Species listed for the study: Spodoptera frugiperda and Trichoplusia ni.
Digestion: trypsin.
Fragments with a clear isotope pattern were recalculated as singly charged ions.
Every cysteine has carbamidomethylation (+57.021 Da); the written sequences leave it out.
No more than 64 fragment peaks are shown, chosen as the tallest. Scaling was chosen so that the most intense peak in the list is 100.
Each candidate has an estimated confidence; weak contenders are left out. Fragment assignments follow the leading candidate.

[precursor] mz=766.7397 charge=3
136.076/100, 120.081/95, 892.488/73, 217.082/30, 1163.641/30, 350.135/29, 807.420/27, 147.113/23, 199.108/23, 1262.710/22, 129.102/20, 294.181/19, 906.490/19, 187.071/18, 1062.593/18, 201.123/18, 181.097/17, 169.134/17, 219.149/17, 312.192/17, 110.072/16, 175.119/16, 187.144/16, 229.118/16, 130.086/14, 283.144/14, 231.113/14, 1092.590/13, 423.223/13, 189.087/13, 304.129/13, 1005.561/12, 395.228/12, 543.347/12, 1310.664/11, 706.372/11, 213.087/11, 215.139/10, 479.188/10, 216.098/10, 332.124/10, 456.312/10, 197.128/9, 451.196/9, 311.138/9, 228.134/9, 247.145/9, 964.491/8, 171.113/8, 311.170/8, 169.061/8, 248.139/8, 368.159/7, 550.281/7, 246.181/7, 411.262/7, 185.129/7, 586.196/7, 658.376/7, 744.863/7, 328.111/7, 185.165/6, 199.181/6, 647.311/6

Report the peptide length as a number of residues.
21 residues long.

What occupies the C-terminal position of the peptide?
That is lysine (K).

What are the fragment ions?
147.113 y1; 246.181 y2; 543.347 y5; 658.376 y6; 892.488 y8; 1062.593 y10; 1163.641 y11; 1262.710 y12; 187.071 b2; 350.135 b3; 129.102 y1-H2O; 130.086 y1-NH3; 169.061 b2-H2O; 332.124 b3-H2O; 479.188 b4-H2O; 171.113 internal-GL; 181.097 internal-PT-H2O; 187.144 internal-TI-CO; 197.128 internal-TI-H2O; 199.108 internal-PT; 201.123 internal-VT; 215.139 internal-TI; 219.149 internal-FV-CO; 229.118 internal-VE; 247.145 internal-FV; 283.144 internal-YF-CO; 294.181 internal-PTI-H2O; 311.138 internal-YF; 312.192 internal-PTI; 368.159 internal-GYF; 411.262 internal-PTIV; 647.311 internal-PHDSPL; 110.072 imm(H); 120.081 imm(F); 136.076 imm(Y)

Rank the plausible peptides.
EGYFVEPTIVTGLPHDSPLVK (99%)

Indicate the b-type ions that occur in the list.
b2 and b3.

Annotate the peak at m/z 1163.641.
The peak at m/z 1163.641 is y11: the last 11 residues (TGLPHDSPLVK), charge 1+.